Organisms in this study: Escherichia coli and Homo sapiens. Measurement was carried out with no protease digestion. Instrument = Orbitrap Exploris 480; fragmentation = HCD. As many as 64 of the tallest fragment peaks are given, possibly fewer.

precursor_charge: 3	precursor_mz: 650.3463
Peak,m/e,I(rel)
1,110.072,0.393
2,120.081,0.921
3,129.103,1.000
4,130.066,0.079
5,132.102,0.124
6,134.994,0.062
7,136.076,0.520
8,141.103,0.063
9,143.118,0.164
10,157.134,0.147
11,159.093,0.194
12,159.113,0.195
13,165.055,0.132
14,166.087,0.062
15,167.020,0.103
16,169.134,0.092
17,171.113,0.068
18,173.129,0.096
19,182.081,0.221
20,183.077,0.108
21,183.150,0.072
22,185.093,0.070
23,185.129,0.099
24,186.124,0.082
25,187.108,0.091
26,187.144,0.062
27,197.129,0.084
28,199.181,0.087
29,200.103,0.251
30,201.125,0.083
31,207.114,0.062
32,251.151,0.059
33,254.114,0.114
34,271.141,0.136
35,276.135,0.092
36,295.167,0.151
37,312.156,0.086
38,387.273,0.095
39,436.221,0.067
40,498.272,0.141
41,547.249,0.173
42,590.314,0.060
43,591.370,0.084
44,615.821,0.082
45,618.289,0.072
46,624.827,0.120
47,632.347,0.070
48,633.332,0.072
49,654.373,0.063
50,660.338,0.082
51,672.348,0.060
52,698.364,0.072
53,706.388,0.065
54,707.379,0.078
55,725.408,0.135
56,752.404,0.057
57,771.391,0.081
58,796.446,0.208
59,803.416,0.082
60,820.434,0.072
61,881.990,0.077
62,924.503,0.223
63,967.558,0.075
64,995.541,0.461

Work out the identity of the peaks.
  182.081 y1
  295.167 y2
  200.103 b2
  271.141 b3
  498.272 b5
  654.373 b6
  725.408 b7
  796.446 b8
  924.503 b9
  995.541 b10
  590.314 b12++
  771.391 b15++
  752.404 y6-H2O
  183.077 b2-NH3
  254.114 b3-NH3
  624.827 b13-H2O++
  698.364 b14-H2O++
  143.118 internal AV-CO
  171.113 internal AV
  185.093 internal PS
  276.135 internal FQ
  547.249 internal PSSFQ
  660.338 internal PSSFQL
  120.081 imm F
  136.076 imm Y

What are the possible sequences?
AQAVQRAAQAPSSFQLLY
P(correct): 99%

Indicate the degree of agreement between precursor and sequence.
The mass error is +0.2 ppm, as the calculated m/z is 650.3462.